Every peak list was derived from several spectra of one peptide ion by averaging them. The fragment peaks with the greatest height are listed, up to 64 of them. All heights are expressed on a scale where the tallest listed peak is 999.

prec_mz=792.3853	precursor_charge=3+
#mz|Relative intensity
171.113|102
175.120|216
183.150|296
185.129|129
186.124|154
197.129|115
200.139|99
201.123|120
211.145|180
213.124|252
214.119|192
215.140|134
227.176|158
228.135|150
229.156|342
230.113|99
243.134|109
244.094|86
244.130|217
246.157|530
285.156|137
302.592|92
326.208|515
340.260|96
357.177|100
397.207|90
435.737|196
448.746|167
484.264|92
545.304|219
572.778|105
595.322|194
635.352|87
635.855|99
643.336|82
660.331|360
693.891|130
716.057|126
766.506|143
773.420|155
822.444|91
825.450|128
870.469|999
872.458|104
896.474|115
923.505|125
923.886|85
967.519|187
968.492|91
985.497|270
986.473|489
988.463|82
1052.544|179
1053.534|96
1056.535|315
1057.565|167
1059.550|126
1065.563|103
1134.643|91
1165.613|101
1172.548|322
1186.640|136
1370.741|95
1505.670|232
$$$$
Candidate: ALTQRWDDWFADPIDLADAR [99%]
Theoretical neutral mass: 2374.1342 Da
Intensity explained: 46%
Bonds covered: 11 of 19
Species: Escherichia coli
Residues the ladder does not order: A1-L2, T3-D8, L16-D18
Fragment matches: y8 = 870.469 | y2 = 246.157 | b8 = 986.473 | y6 = 660.331 | b9 = 1172.548 | y10 = 1056.535 | int. PI-CO = 183.150 | y9 = 985.497 | b12 = 1505.670 | y5 = 545.304 | y1 = 175.120 | y8^2 = 435.737 | int. PI = 211.145 | y7 = 773.420 | int. LT = 215.140 | b2 = 185.129 | int. LT-H2O = 197.129 | int. TQ = 230.113 | b4-NH3 = 397.207

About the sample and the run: The origin of the sample is Escherichia coli. The peptide ions were fragmented by HCD.